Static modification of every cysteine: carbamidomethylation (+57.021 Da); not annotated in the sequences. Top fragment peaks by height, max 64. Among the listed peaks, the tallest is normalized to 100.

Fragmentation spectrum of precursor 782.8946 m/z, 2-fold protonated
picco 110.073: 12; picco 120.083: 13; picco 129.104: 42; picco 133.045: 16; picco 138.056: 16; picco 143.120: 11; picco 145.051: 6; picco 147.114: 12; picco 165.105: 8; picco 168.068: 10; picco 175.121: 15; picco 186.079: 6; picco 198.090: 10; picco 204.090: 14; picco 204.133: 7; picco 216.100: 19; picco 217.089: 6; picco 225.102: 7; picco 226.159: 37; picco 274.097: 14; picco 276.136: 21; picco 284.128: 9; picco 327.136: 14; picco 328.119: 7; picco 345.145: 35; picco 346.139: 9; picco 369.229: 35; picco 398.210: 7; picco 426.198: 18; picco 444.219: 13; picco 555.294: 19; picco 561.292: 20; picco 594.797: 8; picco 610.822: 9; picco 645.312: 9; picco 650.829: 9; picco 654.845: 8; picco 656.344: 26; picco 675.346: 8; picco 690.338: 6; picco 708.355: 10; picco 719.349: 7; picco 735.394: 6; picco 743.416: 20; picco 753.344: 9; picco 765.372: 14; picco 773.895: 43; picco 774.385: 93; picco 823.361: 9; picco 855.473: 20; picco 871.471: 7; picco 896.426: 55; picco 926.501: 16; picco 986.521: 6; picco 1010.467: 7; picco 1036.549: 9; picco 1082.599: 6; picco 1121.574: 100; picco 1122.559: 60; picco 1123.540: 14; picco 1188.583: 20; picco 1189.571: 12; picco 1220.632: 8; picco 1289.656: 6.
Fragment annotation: [(175.12, "y1 +R"), (369.23, "y3 +PP"), (555.29, "y5 +GE"), (896.43, "y8 +PED"), (1121.57, "y10 +PK"), (561.29, "y10^2"), (1220.63, "y11 +V"), (610.82, "y11^2"), (675.35, "y12^2 +E"), (216.10, "b2 +QS"), (345.15, "b3 +E"), (444.22, "b4 +V"), (198.09, "b2-H2O"), (327.14, "b3-H2O"), (328.12, "b3-NH3"), (426.20, "b4-H2O"), (773.90, "parent-H2O^2"), (774.39, "parent-NH3^2"), (226.16, "internal-PK"), (284.13, "internal-GEP")]
Leading candidate: QSEVPKPEDGEPPR
Match confidence: 99%
Modified residues: none
Error: +13.9 ppm
Bond coverage: 7 of 13
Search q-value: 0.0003
Protein: Protein PRRC2C (PRRC2C, Q9Y520)
Stretches of unproven order: Q1-S2, P5-K6, P7-D9, G10-E11

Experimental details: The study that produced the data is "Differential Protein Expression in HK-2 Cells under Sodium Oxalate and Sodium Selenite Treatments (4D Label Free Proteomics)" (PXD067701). The sample under study is from Homo sapiens. Recorded for this sample: strain: HK-2; material: cells. The peptides result from digestion with trypsin. MS/MS on Q Exactive, fragmentation by HCD.